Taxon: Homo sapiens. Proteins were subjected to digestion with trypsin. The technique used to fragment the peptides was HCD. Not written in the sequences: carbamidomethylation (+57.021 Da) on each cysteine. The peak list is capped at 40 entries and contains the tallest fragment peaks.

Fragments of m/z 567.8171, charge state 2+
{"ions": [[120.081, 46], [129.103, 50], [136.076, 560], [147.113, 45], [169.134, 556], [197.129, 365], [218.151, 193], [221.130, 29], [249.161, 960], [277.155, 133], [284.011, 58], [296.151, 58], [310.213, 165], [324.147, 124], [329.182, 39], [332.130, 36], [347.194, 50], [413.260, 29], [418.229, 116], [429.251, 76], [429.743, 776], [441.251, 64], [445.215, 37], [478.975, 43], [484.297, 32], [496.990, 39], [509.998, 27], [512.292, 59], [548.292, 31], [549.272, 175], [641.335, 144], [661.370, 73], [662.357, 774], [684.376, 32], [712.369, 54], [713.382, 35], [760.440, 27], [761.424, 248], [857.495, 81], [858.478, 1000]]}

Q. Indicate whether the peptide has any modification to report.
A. Yes. Modification entry: deamidation on Q8.

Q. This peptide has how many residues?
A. It has 10 residues.

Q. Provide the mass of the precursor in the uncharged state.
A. Multiplying (m/z − 1.00728) by 2 gives a neutral mass of 1133.620 Da.

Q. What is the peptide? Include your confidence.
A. YIPVLMAQ(deam)AK (0.99)

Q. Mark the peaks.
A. 129.103: y1-H2O, 136.076: immonium Y, 147.113: y1, 169.134: PV-CO internal, 197.129: PV internal, 218.151: y2, 249.161: a2, 277.155: b2, 310.213: IPV internal, 329.182: y3-H2O, 332.130: MAQ(deam) internal, 347.194: y3, 418.229: y4, 429.743: y8^2+, 441.251: PVLM internal, 445.215: LMAQ(deam) internal, 512.292: PVLMA internal, 549.272: y5, 641.335: PVLMAQ(deam) internal, 662.357: y6, 761.424: y7, 858.478: y8

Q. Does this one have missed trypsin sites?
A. No site was missed.

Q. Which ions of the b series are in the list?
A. b2.

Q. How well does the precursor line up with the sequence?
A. Theoretical m/z = 567.8150, thus error = +3.7 ppm.

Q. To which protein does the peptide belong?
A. Intraflagellar transport protein 70B (IFT70B, Q8N4P2), residues 423 to 432; the same sequence is also encoded elsewhere (other genes: 1).